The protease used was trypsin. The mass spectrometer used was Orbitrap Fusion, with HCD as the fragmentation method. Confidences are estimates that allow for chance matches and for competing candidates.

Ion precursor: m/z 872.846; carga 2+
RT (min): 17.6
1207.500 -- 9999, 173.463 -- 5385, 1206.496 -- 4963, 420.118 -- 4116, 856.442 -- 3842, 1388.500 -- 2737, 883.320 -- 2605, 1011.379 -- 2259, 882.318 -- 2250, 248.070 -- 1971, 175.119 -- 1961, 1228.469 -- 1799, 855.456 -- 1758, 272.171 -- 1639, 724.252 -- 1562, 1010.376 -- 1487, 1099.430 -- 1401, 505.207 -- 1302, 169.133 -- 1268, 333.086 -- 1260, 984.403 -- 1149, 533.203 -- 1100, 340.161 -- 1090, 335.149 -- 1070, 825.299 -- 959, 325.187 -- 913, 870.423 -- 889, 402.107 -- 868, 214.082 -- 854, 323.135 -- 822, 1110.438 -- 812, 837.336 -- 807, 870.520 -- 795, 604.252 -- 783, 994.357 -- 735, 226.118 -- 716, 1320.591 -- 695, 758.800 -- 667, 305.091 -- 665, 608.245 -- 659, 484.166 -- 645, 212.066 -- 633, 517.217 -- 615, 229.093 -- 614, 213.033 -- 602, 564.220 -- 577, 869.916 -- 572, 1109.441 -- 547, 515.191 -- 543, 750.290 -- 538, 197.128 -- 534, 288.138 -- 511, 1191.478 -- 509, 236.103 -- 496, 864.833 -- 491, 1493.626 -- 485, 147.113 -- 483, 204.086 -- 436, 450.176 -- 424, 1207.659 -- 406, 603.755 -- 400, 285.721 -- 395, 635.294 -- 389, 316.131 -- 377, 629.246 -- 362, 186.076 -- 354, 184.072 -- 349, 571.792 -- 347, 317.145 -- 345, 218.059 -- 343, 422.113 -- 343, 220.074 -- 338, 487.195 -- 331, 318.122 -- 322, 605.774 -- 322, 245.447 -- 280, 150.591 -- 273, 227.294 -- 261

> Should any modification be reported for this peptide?
The answer is yes: carbamidomethylation on C4, carbamidomethylation on C9 and carbamidomethylation on C11.

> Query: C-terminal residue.
Arginine (R)

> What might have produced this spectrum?
NNKC(cam)EDFIC(cam)NC(cam)DR
Estimated probability: 0.99
Other possibilities: none close

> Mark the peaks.
y1 at 175.119; b2-NH3 at 212.066; b2 at 229.093; b3-NH3 at 340.161; y3 at 450.176; b4 at 517.217; y4 at 564.220; y5 at 724.252; y11-NH3++ at 750.290; y11++ at 758.800; y6 at 837.336; y7 at 984.403; y8 at 1099.430; y9 at 1228.469; y10 at 1388.500

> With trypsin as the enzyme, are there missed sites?
1, located after K3.

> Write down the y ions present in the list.
y1, y3, y4, y5, y6, y7, y8, y9, y10 and y11.

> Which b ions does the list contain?
b2 and b4.

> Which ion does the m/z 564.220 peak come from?
m/z 564.220 is assigned as y4, that is, the last 4 residues (NCDR), charge 1+.